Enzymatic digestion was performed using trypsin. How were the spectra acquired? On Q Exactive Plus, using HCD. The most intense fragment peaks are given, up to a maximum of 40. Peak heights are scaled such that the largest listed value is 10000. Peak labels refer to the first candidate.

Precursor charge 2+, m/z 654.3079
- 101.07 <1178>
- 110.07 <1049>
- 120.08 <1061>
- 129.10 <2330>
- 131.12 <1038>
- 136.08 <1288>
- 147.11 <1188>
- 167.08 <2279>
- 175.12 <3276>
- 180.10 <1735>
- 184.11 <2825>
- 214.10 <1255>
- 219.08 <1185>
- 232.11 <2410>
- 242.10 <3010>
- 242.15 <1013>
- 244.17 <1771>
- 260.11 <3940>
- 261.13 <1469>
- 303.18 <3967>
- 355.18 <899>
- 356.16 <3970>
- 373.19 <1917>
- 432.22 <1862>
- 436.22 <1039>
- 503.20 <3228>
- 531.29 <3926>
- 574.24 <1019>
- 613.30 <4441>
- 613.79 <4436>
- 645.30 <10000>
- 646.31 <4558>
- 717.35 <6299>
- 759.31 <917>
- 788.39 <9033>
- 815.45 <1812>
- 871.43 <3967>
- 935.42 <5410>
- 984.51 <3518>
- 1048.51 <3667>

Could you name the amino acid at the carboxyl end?
R (arginine).

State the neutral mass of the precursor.
Multiplying (m/z − 1.00728) by 2 gives a neutral mass of 1306.601 Da.

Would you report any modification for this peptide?
Yes, modified as follows: oxidation on M4.

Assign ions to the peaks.
175.12,y1
303.18,y2
432.22,y3
531.29,y4
646.31,y5
717.35,y6
788.39,y7
935.42,y8
1048.51,y9
260.11,b2
373.19,b3
871.43,y8-CH4SO
984.51,y9-CH4SO
242.10,b2-H2O
355.18,b3-H2O
356.16,b3-NH3
503.20,b4-NH3
574.24,b5-NH3
759.31,b7-H2O
101.07,a1
232.11,a2
645.30,parent-H2O 2+
219.08,internal-M(ox)A
261.13,internal-IM(ox)

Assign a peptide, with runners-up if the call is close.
{"QMIM(ox)AADVEQR": "high, 99%"}

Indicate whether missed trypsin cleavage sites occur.
The peptide contains none.

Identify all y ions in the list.
y1, y2, y3, y4, y5, y6, y7, y8 and y9.

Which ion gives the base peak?
mz=645.30; ion=parent-H2O 2+; description=the whole peptide after loss of water